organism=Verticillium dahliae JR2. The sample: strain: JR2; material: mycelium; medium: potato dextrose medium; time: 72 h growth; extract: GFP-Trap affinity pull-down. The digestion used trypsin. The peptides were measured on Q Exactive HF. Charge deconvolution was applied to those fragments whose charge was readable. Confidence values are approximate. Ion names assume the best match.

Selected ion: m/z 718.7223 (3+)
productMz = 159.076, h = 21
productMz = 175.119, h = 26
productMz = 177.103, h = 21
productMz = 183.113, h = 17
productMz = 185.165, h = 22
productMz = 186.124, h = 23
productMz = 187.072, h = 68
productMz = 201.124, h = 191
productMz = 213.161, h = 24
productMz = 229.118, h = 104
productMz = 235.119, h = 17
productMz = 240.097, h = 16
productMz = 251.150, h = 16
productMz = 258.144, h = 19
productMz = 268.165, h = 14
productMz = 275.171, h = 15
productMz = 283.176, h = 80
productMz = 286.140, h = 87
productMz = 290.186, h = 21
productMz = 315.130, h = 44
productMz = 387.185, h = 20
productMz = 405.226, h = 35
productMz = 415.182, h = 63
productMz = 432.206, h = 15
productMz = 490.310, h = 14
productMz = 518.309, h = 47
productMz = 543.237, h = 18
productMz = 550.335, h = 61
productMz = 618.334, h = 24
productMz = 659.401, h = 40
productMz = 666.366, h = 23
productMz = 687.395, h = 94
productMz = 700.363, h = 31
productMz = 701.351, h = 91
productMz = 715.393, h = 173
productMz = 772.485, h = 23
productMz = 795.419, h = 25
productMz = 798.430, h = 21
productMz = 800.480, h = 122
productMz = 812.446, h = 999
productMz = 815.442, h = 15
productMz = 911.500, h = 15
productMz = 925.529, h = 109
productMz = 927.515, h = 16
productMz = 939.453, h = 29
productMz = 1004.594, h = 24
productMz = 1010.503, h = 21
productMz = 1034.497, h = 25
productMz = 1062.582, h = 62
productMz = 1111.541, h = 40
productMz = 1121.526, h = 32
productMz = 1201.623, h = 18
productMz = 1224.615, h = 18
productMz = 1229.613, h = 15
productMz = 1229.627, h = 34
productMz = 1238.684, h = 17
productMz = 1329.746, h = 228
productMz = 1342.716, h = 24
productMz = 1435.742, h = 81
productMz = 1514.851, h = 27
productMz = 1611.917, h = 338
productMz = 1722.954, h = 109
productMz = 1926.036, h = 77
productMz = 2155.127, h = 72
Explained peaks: y1 +R = 175.119, y5 = 618.334, y6 +P = 715.393, y7 +P = 812.446, y8 +L = 925.529, y9 +H = 1062.582, y12 +PGL = 1329.746, y14 +GK = 1514.851, y15 +P = 1611.917, y18 +GEQ = 1926.036, b2 +DL = 229.118, b3 +G = 286.140, b4 +E = 415.182, b5 +Q = 543.237, b12 = 1229.627, b13 +L = 1342.716, y7-NH3 = 795.419, y16-NH3 = 1722.954, a2 = 201.124, a3 = 258.144, a4 = 387.185, GE-CO internal = 159.076, VL-CO internal = 185.165, GK internal = 186.124, GE internal = 187.072, VL internal = 213.161, LH internal = 251.150, PGL internal = 268.165, PGK internal = 283.176, GEQ internal = 315.130, PGLH internal = 405.226, PGLHL internal = 518.309, PGKPGL internal = 550.335
Candidate peptides:
1) DLGEQPGKPGLHLPPC[Carbamidomethyl]VLAR - secure, 99%
Error: +1.6 ppm
Explained intensity: 76%
Cleavages seen: 12 of 19
Protein: Peptidase M20 dimerisation domain-containing protein (BJF96_g7025, A0A2J8DQE1)
Residues: 64-83
Neutral mass: 2153.145 Da